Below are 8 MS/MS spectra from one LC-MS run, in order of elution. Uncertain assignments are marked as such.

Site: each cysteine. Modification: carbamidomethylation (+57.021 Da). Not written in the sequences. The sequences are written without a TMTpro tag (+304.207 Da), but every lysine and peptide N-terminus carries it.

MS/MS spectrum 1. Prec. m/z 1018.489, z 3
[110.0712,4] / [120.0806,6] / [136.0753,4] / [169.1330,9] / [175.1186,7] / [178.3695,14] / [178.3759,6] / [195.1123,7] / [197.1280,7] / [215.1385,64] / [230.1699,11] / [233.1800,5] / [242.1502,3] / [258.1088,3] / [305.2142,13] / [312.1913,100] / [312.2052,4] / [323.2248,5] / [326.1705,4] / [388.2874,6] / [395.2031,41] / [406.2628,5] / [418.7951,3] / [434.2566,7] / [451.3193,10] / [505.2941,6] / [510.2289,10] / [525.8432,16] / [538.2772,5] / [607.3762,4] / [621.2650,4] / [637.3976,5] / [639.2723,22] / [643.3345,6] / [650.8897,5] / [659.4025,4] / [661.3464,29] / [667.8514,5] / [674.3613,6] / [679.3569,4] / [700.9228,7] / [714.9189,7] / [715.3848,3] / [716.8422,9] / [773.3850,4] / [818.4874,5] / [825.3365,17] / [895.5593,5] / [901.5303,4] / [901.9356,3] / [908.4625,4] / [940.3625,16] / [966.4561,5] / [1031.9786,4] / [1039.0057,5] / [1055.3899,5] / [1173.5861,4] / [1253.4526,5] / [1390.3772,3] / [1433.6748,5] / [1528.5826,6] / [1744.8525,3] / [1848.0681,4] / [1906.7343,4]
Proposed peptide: EASSPPT(+79.97)HIQLQEEMEPVEGPAPPV
Match confidence: 0.55
Alternatives: EASS(+79.97)PPTHIQLQEEMEPVEGPAPPV (0.25)
Positional isomers that this scan does not fully resolve.
Protein match: Apoptotic chromatin condensation inducer in the nucleus (Acin1, Q9JIX8)
Protein positions: 425-449
Fragment annotation under the best match: 312.1913 y3, 215.1385 y2, 661.3464 b4-H2O, 305.2142 tag ion, 716.8422 b10^2+, 434.2566 b1, 197.1280 y2-H2O, 195.1123 internal PP, 505.2941 b2, 667.8514 b10-H3PO4^2+, 406.2628 a1, 966.4561 b14^2+, 679.3569 b4, 110.0712 imm(H), 1031.9786 b15^2+, 773.3850 b11^2+, 326.1705 internal EPV, 901.9356 b13^2+, 258.1088 internal QE, 242.1502 internal IQ

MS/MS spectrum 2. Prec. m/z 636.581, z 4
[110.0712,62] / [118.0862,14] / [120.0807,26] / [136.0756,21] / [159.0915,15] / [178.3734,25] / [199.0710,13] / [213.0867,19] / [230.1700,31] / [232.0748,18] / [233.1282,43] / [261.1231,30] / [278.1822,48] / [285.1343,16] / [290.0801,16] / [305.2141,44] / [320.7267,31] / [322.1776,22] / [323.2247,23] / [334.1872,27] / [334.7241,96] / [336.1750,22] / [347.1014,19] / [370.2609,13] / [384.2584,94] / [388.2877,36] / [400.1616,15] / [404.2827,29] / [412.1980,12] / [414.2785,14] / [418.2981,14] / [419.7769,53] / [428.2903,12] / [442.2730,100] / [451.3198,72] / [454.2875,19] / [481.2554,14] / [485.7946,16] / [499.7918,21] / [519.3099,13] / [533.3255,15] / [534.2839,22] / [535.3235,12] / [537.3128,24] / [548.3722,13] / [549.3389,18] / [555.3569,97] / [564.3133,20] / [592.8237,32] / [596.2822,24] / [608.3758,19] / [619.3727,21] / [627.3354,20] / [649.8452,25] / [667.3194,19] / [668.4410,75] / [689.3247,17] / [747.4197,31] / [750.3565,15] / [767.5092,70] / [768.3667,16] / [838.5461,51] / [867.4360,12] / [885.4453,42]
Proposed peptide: HIIVACEGNPYVPVHFDATV at M+1
Match confidence: 0.99
Modified residues: only the fixed ones
Formula: C110[13C]7H177N27[15N]2O32S
Theoretical neutral mass: 2541.3011 Da
Fragment annotation: 442.2730 b1, 555.3569 b2, 334.7241 b3^2+, 384.2584 b4^2+, 668.4410 b3, 767.5092 b4, 110.0712 imm(H), 419.7769 b5^2+, 838.5461 b5, 278.1822 b2^2+, 305.2141 tag ion, 233.1282 internal PY-CO, 885.4453 y8, 592.8237 b8^2+, 261.1231 internal PY, 334.1872 internal PVH, 120.0807 imm(F), 649.8452 b9^2+, 596.2822 internal PVHFD, 136.0756 imm(Y), 499.7918 b6^2+, 564.3133 b7^2+, 347.1014 internal CEG, 667.3194 internal PVHFDA, 232.0748 internal AC, 689.3247 y6, 285.1343 internal HF, 290.0801 internal CE, 400.1616 internal HFD, 414.2785 a1, 118.0862 y1, 481.2554 internal PVHF, 867.4360 y8-H2O

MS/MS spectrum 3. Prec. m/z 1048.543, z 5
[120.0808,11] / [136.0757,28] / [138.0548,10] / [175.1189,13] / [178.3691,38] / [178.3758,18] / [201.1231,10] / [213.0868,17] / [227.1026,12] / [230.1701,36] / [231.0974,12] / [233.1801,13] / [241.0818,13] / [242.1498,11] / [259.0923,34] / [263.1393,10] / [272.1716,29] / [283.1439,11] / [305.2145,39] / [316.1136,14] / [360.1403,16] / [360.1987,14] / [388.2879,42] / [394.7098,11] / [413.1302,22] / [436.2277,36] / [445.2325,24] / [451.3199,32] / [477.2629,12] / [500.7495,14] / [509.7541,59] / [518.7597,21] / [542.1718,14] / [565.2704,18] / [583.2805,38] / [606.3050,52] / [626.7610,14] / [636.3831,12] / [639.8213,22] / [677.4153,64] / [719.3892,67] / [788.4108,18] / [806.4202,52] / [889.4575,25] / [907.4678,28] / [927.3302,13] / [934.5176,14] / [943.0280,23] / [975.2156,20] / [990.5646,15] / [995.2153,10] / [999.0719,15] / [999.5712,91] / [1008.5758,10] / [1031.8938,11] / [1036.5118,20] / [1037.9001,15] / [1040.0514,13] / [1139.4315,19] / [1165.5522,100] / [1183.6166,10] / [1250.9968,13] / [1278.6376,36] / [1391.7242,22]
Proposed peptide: GDELSTEELLYFSQLQVSKPADEKETESGRNS(+79.97)PEK at M+1
Match confidence: 0.55
Alternatives: GDELSTEELLYFSQLQVSKPADEKETES(+79.97)GRNSPEK at M+1 (0.10); GDELSTEELLYFS(+79.97)QLQVSKPADEKETESGRNSPEK at M+1 (0.10); GDELSTEELLYFSQLQVS(+79.97)KPADEKETESGRNSPEK at M+1 (0.05)
Positional isomers that this scan does not fully resolve.
Fragment annotation under the best match: 1165.5522 b8, 719.3892 b4, 677.4153 y3, 606.3050 b3, 806.4202 b5, 305.2145 tag ion, 1278.6376 b9, 451.3199 y1, 136.0757 imm(Y), 907.4678 b6, 889.4575 b6-H2O, 1391.7242 b10, 1036.5118 b7, 788.4108 b5-H2O, 360.1403 internal TEE, 316.1136 internal ADE, 477.2629 b2, 120.0808 imm(F)

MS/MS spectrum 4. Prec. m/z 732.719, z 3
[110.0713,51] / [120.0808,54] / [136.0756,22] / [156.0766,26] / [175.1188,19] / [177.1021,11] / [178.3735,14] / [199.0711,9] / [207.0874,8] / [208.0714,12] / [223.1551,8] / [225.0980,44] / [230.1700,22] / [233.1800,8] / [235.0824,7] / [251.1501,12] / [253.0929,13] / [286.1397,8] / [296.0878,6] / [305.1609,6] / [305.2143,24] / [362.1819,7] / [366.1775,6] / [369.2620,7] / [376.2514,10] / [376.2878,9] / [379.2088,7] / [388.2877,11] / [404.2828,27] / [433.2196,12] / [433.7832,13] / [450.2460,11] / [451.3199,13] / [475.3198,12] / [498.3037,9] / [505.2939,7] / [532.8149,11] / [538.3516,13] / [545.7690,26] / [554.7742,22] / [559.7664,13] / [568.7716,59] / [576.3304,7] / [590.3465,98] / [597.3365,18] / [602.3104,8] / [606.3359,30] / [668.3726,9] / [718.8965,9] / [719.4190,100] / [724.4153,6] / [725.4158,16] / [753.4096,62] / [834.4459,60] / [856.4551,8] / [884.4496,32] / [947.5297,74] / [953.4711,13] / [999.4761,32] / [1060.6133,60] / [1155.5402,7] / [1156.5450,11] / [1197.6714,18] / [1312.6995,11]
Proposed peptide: VADYMN(+0.98)HLIDIGVAGFR
Match confidence: 0.99
Modified residues: deamidation on N6
Formula: C93[13C]7H155N23[15N]2O28S
Theoretical neutral mass: 2195.1370 Da
Fragment annotation: 719.4190 y7, 590.3465 b3, 947.5297 y9, 753.4096 b4, 1060.6133 y10, 834.4459 y8, 568.7716 b7^2+, 120.0808 imm(F), 110.0713 imm(H), 225.0980 internal N(+0.98)H-CO, 999.4761 b6, 884.4496 b5, 606.3359 y6, 404.2828 b1, 305.2143 tag ion, 136.0756 imm(Y), 175.1188 y1, 1197.6714 y11, 725.4158 a4, 253.0929 internal N(+0.98)H, 559.7664 b7-H2O^2+, 475.3198 b2, 433.2196 y4-NH3, 251.1501 internal HL, 1312.6995 y12, 450.2460 y4, 376.2878 a1, 856.4551 a5, 286.1397 internal DIG, 223.1551 internal HL-CO, 362.1819 y3-NH3, 379.2088 y3, 305.1609 y2-NH3, 366.1775 internal N(+0.98)HL

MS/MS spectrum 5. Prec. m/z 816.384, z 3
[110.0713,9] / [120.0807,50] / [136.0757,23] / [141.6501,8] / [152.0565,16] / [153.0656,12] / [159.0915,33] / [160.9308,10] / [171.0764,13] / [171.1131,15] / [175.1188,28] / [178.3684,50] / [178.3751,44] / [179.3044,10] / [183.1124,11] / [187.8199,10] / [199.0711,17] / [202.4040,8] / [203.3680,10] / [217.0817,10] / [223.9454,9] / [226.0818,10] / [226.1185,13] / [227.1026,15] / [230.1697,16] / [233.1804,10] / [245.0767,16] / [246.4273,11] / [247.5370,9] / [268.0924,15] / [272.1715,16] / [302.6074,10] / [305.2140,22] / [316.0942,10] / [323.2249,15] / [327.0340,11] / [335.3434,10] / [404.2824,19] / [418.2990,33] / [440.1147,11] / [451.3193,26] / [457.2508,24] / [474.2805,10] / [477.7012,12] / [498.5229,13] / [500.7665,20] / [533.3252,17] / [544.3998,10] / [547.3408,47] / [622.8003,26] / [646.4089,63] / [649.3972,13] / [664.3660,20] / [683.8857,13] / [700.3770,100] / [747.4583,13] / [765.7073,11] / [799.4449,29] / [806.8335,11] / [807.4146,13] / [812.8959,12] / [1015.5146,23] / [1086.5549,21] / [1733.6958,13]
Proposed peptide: LEVTS(+79.97)DSEDASEVPEWLR at M+1
Match confidence: 0.55
Alternatives: LEVTSDS(+79.97)EDASEVPEWLR at M+1 (0.40)
Positional isomers that this scan does not fully resolve.
Protein match: Kinesin family member 13B (Kif13b, A0A286YCV9)
Protein positions: 1705-1722
Fragment annotation under the best match: 700.3770 y5, 646.4089 b3, 547.3408 b2, 418.2990 b1, 159.0915 imm(W), 799.4449 y6, 175.1188 y1, 457.2508 y3-NH3, 1015.5146 y8, 305.2140 tag ion, 1086.5549 y9, 747.4583 b4, 474.2805 y3

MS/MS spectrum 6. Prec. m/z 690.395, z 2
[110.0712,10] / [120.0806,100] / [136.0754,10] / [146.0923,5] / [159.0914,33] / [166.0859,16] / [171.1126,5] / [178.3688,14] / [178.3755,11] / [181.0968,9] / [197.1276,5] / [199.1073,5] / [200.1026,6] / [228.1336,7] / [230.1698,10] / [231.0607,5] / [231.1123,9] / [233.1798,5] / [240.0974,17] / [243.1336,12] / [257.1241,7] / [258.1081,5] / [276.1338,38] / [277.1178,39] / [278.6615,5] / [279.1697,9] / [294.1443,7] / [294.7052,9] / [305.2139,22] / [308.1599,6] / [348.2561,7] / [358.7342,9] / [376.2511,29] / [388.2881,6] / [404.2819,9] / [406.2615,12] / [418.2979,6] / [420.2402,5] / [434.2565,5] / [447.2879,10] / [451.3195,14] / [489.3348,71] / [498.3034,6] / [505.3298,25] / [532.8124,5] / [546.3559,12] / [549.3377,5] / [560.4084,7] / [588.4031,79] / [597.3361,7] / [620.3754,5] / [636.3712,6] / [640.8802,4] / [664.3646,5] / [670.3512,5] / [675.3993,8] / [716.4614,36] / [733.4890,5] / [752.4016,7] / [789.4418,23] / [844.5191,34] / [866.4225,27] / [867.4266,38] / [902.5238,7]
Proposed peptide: ALVQQLEQF
Match confidence: 0.99
Modified residues: only the fixed ones
Formula: C57[13C]7H103N13[15N]2O18
Theoretical neutral mass: 1378.7781 Da
Protein match: Apolipoprotein A-IV (Apoa4, P06728)
Protein positions: 317-325
Peptide ends: one end was not made by the enzyme
Fragment annotation: 120.0806 imm(F), 588.4031 b3, 489.3348 b2, 277.1178 y2-NH3, 276.1338 y2-H2O, 716.4614 b4, 844.5191 b5, 376.2511 b1, 305.2139 tag ion, 240.0974 internal EQ-H2O, 166.0859 y1, 243.1336 internal LE, 348.2561 a1, 560.4084 a3, 257.1241 internal QQ, 294.1443 y2, 228.1336 internal VQ, 258.1081 internal EQ

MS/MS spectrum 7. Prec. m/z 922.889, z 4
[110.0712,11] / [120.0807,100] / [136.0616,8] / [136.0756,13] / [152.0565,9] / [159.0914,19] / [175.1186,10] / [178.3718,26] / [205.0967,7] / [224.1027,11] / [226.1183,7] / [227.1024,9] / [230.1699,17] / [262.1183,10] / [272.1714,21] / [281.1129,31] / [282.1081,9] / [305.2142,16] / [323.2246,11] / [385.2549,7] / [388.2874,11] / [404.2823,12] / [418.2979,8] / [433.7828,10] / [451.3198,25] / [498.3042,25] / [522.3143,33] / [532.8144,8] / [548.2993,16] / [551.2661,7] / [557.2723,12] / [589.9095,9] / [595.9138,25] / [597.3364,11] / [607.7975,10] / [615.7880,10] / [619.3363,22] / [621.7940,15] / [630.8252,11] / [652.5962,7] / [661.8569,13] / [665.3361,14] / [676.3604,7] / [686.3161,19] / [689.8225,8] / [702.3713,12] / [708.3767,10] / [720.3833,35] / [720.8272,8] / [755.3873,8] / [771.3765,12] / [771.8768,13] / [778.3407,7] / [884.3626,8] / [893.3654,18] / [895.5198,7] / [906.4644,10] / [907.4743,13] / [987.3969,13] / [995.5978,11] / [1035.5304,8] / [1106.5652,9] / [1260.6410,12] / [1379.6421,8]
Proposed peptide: GGEATWS(+79.97)GSEFEIS(+79.97)FPDS(+79.97)PGAQAQADHLPR
Match confidence: 0.35
Alternatives: GGEATWS(+79.97)GS(+79.97)EFEISFPDS(+79.97)PGAQAQADHLPR (0.35); GGEATWSGS(+79.97)EFEIS(+79.97)FPDS(+79.97)PGAQAQADHLPR (0.25)
Positional isomers that this scan does not fully resolve.
Protein match: Golgi reassembly-stacking protein 1 (Gorasp1, Q91X51)
Protein positions: 359-388
Fragment annotation under the best match: 120.0807 imm(F), 720.3833 b5, 522.3143 y4, 619.3363 b4, 272.1714 y2, 159.0914 imm(W), 305.2142 tag ion, 548.2993 b3, 665.3361 y13-H3PO4^2+, 771.8768 y15-H3PO4^2+ isotope, 907.4743 y8, 771.3765 y15-H3PO4^2+, 1260.6410 y12, 702.3713 b5-H2O, 630.8252 y12^2+, 110.0712 imm(H), 906.4644 b6, 175.1186 y1, 708.3767 y6, 1106.5652 y10, 1035.5304 y9, 226.1183 internal PGA, 385.2549 y3

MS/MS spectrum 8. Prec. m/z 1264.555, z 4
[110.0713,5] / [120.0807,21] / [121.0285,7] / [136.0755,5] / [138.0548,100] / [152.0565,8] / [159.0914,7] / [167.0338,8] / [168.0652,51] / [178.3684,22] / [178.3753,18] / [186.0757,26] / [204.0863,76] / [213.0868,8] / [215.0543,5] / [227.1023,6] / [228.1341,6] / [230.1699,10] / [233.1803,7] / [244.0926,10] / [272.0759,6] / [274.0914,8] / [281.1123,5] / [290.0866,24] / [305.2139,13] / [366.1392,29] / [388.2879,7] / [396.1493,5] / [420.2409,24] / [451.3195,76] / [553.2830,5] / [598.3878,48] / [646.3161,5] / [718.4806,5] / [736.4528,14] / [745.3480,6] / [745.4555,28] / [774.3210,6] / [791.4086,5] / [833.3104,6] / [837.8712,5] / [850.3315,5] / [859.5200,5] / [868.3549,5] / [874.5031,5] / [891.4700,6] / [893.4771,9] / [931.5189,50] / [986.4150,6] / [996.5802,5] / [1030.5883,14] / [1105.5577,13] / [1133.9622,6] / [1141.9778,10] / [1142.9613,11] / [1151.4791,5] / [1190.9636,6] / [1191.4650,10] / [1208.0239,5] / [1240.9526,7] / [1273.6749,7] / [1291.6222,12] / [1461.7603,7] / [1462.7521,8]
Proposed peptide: DYGPRPDADS(+79.97)ES(+79.97)DNS(+79.97)DNNTIFVQGLGEGVSTDQVGEFFK
Match confidence: 0.25
Alternatives: DYGPRPDADS(+79.97)ESDNS(+79.97)DNNT(+79.97)IFVQGLGEGVSTDQVGEFFK (0.15); DYGPRPDADS(+79.97)ES(+79.97)DNSDNNT(+79.97)IFVQGLGEGVSTDQVGEFFK (0.15); DYGPRPDADS(+79.97)ESDNS(+79.97)DNNTIFVQGLGEGVS(+79.97)TDQVGEFFK (0.05)
Positional isomers that this scan does not fully resolve.
Fragment annotation under the best match: 451.3195 y1, 931.5189 y5, 598.3878 y2, 745.4555 y3, 420.2409 b1, 120.0807 imm(F), 1030.5883 y6, 1105.5577 b7, 305.2139 tag ion, 1291.6222 b9, 244.0926 internal GEG, 893.4771 b5, 1462.7521 y10 isotope, 1273.6749 y8, 1461.7603 y10, 745.3480 b11-H3PO4^2+, 228.1341 internal GLG, 553.2830 b7^2+, 136.0755 imm(Y), 874.5031 y4, 646.3161 b9^2+

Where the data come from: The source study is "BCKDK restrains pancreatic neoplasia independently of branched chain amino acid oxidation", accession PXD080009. Source species: Mus musculus. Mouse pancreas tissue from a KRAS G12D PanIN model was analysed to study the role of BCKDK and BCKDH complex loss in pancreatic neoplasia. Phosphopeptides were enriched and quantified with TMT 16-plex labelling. Enzyme used for proteolysis: trypsin. The peptide ions were fragmented by HCD; the mass spectrometer was Orbitrap Fusion Lumos.